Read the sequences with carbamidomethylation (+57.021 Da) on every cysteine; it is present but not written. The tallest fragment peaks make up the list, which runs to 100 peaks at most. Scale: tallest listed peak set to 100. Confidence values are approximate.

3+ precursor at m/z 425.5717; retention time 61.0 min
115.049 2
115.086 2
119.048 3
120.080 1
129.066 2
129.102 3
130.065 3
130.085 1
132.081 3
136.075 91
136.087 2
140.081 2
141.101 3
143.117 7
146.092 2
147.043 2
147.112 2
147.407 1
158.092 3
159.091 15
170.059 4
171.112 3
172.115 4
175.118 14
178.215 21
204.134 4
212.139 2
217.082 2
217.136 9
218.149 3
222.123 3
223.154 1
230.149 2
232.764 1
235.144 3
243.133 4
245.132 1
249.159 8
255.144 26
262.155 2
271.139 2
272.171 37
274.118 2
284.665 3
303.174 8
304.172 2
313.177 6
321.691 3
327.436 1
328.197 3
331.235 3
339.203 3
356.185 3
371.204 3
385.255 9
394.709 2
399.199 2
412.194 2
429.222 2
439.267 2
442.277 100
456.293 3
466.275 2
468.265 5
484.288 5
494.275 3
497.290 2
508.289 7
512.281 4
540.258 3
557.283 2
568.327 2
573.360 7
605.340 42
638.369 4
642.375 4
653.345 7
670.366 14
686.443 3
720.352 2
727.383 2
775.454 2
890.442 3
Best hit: WK(+114.04)AGLYGLPR (high)
Monoisotopic mass: 1273.6931 Da
Precursor error: +0.1 ppm
Explained intensity: 67%
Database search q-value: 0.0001
Protein match: Fatty acid synthase (FASN, P49327)
Residues: 40-49
Ions assigned:
442.277 → y4+
136.075 → imm Y
605.340 → y5+
272.171 → y2+
255.144 → y2-NH3+
159.091 → imm W
175.118 → y1+
670.366 → b5+
385.255 → y3+
303.174 → y5++
143.117 → internal GL-CO
653.345 → b5-NH3+
484.288 → internal K(+114.04)AGL
642.375 → a5+
540.258 → b4-NH3+
171.112 → internal GL
158.092 → y1-NH3+
371.204 → internal K(+114.04)AG
412.194 → b2-NH3+
557.283 → b4+
129.066 → internal AG
429.222 → b2+

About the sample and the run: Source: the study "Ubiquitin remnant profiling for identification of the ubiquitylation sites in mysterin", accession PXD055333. Sample from Homo sapiens. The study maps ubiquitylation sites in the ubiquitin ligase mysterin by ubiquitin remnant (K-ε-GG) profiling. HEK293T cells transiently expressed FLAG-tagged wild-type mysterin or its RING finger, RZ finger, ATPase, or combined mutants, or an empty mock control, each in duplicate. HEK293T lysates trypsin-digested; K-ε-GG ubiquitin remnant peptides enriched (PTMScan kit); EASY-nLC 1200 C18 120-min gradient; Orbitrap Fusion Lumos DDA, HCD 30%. enzyme=trypsin. The measurements used Orbitrap Fusion Lumos as the mass spectrometer and HCD for fragmentation.